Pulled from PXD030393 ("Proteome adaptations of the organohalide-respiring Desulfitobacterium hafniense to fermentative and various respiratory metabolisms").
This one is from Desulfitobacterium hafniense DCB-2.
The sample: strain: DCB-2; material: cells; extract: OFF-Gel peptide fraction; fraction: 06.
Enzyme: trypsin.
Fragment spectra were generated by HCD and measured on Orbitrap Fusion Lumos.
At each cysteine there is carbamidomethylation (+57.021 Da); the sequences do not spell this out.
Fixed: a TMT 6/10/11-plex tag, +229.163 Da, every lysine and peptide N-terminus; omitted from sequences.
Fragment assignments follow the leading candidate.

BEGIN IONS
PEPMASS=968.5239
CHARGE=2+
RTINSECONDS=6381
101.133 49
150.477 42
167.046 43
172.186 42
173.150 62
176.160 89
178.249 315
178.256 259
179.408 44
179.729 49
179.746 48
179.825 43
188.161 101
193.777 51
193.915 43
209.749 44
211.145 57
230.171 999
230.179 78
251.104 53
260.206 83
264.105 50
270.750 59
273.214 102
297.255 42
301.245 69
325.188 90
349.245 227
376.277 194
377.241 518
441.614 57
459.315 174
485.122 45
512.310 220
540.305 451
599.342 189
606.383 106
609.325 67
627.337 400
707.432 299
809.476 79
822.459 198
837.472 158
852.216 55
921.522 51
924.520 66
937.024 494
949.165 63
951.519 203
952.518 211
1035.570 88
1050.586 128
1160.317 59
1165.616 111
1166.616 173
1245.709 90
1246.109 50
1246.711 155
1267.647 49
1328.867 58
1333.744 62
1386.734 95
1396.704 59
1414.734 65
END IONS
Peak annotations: 230.171 intact tag, 377.241 b1+, 540.305 b2+, 627.337 b3+, 707.432 y4-CH4SO+, 349.245 a1+, 512.310 a2+, 952.518 b6+ isotope, 951.519 b6+, 822.459 y5-CH4SO+, 376.277 y1+, 599.342 a3+, 459.315 y2-CH4SO+, 837.472 b5+, 1050.586 b7+, 1165.616 b8+, 606.383 y3-CH4SO+, 1245.709 y9-CH4SO+, 325.188 internal PLN, 1035.570 y7-CH4SO+, 809.476 a5+, 609.325 b3-H2O+, 1396.704 b10-NH3+
Likeliest peptide: FYSPLNVDTFM[Oxidation]K
P(correct): 0.99
Elemental formula: C85[13C]8H140N16[15N]2O24S | Calculated mass: 1935.0218 Da | Precursor error: +5.9 ppm | Source protein: Histidinol dehydrogenase (hisD, B8FP19) | Taxon: Desulfitobacterium hafniense | Precursor neutral mass: 1935.033 Da | Order not fixed by the main ion series: P4-L5, T9-M11